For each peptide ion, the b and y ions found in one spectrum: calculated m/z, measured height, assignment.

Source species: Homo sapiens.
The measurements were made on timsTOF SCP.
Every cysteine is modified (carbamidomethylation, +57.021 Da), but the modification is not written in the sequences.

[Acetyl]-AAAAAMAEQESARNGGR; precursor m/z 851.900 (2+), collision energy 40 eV
Peak: 256.129 / 100 "b3"
Peak: 327.166 / 87 "b4"
Peak: 398.203 / 97 "b5"
Peak: 529.244 / 83 "b6"
Peak: 600.281 / 13 "b7"
Peak: 717.375 / 14 "y7"
Peak: 974.476 / 60 "y9"

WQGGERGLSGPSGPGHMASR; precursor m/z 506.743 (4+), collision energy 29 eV
Peak: 262.151 / 36 "y2"
Peak: 301.147 / 58 "y5(2+)"
Peak: 315.145 / 18 "b2"
Peak: 329.658 / 5 "y6(2+)"
Peak: 333.188 / 68 "y3"
Peak: 378.185 / 42 "y7(2+)"
Peak: 386.180 / 24 "b7(2+)"
Peak: 406.695 / 42 "y8(2+)"
Peak: 429.188 / 38 "b4"
Peak: 450.211 / 40 "y9(2+)"
Peak: 464.229 / 75 "y4"
Peak: 486.238 / 34 "b9(2+)"
Peak: 498.738 / 54 "y10(2+)"
Peak: 514.749 / 51 "b10(2+)"
Peak: 563.275 / 56 "b11(2+)"
Peak: 570.764 / 42 "y12(2+)"
Peak: 601.287 / 49 "y5"
Peak: 635.302 / 11 "b13(2+)"
Peak: 658.309 / 100 "y6"
Peak: 755.362 / 36 "y7"
Peak: 771.353 / 32 "b7"
Peak: 798.389 / 32 "y16(2+)"
Peak: 812.383 / 28 "y8"
Peak: 846.389 / 23 "b17(2+)"
Peak: 855.410 / 30 "y18(2+)"
Peak: 899.415 / 70 "y9"

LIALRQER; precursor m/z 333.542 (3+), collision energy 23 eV
Peak: 227.175 / 60 "b2"
Peak: 351.206 / 64 "y5(2+)"
Peak: 386.725 / 100 "y6(2+)"
Peak: 432.220 / 77 "y3"
Peak: 443.267 / 98 "y7(2+)"
Peak: 588.321 / 62 "y4"
Peak: 701.405 / 51 "y5"

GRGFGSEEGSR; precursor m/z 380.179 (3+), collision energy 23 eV
Peak: 262.151 / 100 "y2"
Peak: 319.172 / 54 "y3"
Peak: 418.220 / 54 "b4"
Peak: 448.215 / 82 "y4"
Peak: 475.241 / 55 "b5"
Peak: 541.255 / 8 "y10(2+)"
Peak: 562.273 / 22 "b6"
Peak: 691.316 / 53 "b7"

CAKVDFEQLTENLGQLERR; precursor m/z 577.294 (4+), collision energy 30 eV
Peak: 232.075 / 27 "b2"
Peak: 425.692 / 34 "b7(2+)"
Peak: 493.281 / 100 "y8(2+)"
Peak: 557.802 / 99 "y9(2+)"
Peak: 573.347 / 32 "y4"
Peak: 574.265 / 22 "b5"
Peak: 608.326 / 58 "y10(2+)"
Peak: 664.868 / 51 "y11(2+)"
Peak: 721.334 / 48 "b6"
Peak: 978.435 / 35 "b8"

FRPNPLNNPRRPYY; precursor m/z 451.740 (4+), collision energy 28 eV
Peak: 299.653 / 100 "y4(2+)"
Peak: 304.177 / 80 "b2"
Peak: 426.230 / 86 "y6(2+)"
Peak: 442.197 / 41 "y3"
Peak: 515.273 / 27 "b4"
Peak: 540.273 / 77 "y8(2+)"
Peak: 598.298 / 27 "y4"
Peak: 645.341 / 48 "y10(2+)"
Peak: 851.452 / 57 "y6"

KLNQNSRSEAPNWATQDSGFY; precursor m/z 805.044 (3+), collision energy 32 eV
Peak: 329.150 / 48 "y2"
Peak: 386.171 / 77 "y3"
Peak: 421.236 / 8 "b7(2+)"
Peak: 464.752 / 100 "b8(2+)"
Peak: 473.203 / 30 "y4"
Peak: 529.273 / 45 "b9(2+)"
Peak: 564.791 / 52 "b10(2+)"
Peak: 588.230 / 22 "y5"
Peak: 613.318 / 21 "b11(2+)"
Peak: 670.339 / 57 "b12(2+)"
Peak: 716.289 / 36 "y6"
Peak: 763.379 / 58 "b13(2+)"
Peak: 798.898 / 100 "b14(2+)"
Peak: 817.336 / 17 "y7"
Peak: 849.421 / 44 "b15(2+)"
Peak: 888.373 / 8 "y8"
Peak: 913.451 / 55 "b16(2+)"
Peak: 970.964 / 48 "b17(2+)"
Peak: 1014.480 / 42 "b18(2+)"
Peak: 1042.991 / 42 "b19(2+)"
Peak: 1057.538 / 37 "b9"
Peak: 1116.525 / 50 "b20(2+)"
Peak: 1128.576 / 8 "b10"